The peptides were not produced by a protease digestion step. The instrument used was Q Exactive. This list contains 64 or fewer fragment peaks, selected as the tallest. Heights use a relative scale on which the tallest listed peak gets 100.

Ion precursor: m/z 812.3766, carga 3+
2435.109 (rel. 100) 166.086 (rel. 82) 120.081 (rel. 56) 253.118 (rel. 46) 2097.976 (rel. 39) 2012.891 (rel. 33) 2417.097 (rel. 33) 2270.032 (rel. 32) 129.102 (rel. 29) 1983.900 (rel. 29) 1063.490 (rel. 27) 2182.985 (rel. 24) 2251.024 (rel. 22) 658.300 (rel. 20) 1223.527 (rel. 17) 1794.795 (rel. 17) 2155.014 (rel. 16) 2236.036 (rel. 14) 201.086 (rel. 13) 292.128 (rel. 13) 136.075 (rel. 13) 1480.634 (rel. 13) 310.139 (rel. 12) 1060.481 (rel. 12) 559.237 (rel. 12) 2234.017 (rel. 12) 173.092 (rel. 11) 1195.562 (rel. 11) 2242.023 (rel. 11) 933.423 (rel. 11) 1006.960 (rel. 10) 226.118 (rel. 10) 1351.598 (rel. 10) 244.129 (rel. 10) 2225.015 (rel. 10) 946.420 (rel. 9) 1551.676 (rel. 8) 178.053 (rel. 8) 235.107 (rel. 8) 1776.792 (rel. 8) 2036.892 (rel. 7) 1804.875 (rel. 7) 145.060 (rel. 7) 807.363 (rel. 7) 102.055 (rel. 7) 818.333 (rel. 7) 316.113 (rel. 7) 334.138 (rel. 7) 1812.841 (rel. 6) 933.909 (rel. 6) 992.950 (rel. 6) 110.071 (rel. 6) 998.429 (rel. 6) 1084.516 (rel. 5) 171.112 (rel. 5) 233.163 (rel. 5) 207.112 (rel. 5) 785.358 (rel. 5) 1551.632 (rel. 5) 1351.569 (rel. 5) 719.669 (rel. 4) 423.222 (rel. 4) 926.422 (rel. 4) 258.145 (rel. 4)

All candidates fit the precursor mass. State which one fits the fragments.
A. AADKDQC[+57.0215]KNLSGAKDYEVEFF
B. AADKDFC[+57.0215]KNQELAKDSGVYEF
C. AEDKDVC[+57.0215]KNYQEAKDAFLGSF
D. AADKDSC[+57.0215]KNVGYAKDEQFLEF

(C)

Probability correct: 99%
Assignments: parent at 2435.11; y1 at 166.09; F immonium at 120.08; y2 at 253.12; b17 at 2012.89; b20 at 2270.03; b18^2+ at 1063.49; b19 at 2182.99; b6 at 658.30; b10 at 1223.53; b15 at 1794.80; a19 at 2155.01; b2 at 201.09; y3-H2O at 292.13; Y immonium at 136.08; b12 at 1480.63; y3 at 310.14; b9 at 1060.48; b5 at 559.24; a2 at 173.09; y11-NH3 at 1195.56; b16^2+ at 933.42; b17^2+ at 1006.96; b11 at 1351.60; internal-DK at 244.13; b8 at 946.42; b13 at 1551.68; y2-H2O at 235.11; b15-H2O at 1776.79; internal-GS at 145.06; E immonium at 102.06; b7 at 818.33; b3 at 316.11; internal-DAF at 334.14; b17-NH3^2+ at 998.43; y10 at 1084.52; internal-LG at 171.11; y4 at 423.22; internal-LGS at 258.15